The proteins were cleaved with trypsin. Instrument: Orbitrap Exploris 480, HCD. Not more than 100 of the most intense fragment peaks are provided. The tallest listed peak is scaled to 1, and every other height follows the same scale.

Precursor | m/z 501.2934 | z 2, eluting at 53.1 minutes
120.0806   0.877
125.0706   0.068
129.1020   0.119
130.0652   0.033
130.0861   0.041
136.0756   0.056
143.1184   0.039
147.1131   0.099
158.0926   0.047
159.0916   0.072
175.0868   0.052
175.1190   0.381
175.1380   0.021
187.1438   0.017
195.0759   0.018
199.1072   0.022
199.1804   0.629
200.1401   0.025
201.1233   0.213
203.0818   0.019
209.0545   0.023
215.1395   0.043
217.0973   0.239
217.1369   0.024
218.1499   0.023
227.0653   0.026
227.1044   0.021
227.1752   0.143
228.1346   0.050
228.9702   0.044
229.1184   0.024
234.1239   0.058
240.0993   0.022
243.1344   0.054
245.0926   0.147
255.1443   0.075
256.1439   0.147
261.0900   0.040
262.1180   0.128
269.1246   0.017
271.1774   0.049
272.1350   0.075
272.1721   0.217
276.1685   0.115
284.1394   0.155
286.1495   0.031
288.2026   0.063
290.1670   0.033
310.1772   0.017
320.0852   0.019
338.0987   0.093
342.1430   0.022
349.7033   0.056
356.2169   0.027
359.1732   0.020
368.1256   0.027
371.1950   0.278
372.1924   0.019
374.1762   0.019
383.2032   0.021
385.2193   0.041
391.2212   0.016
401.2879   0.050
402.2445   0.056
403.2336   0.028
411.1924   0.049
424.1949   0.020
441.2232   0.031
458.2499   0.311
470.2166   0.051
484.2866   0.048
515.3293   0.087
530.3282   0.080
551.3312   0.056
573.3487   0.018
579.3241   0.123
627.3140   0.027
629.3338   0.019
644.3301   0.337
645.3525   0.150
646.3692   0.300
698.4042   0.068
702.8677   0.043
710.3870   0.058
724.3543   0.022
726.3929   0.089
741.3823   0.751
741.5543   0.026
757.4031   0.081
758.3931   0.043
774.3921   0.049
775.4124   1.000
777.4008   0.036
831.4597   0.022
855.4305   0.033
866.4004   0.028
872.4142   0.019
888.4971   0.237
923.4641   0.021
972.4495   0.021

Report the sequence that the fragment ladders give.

With a charge of 2+, the precursor at m/z 501.2934 amounts to 1000.572 Da as a neutral molecule.

The y ladder begins at 19.018 (water plus a proton) and is read from the C-terminus:
y1 175.1190: +156.1012 = R
y2 288.2026: +113.0836 = L/I
y3 402.2445: +114.0419 = N
y4 515.3293: +113.0848 = L/I
y5 646.3692: +131.0399 = M
y6 775.4124: +129.0432 = E
y7 888.4971: +113.0847 = L/I
Between the last y ion and the whole peptide (MH+): 113.08 = L/I

b ions in order from the N-terminus, measured from a proton (1.007):
b2 227.1752: +226.1679 = perhaps L/I + L/I
b3 356.2169: +129.0417 = E

The sequence assigned to this spectrum is IIEMLNLR, and its computed mass is 1000.574 Da. Note that the steps do not separate L from I.

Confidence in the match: secure, 99%
Interpreted peaks: 775.4124 y6, 199.1804 a2, 175.1190 y1, 646.3692 y5, 888.4971 y7, 227.1752 b2, 515.3293 y4, 757.4031 y6-H2O, 288.2026 y2, 402.2445 y3, 271.1774 y2-NH3, 158.0926 y1-NH3, 758.3931 y6-NH3, 385.2193 y3-NH3, 356.2169 b3, 374.1762 IEM internal
Probable second peptide in the scan: FNPWWPR, charge 2, m/z 501.75; its peaks: 262.1180 b2, 272.1721 y2, 359.1732 b3, 458.2499 y3, 644.3301 y4, 741.3823 y5, 855.4305 y6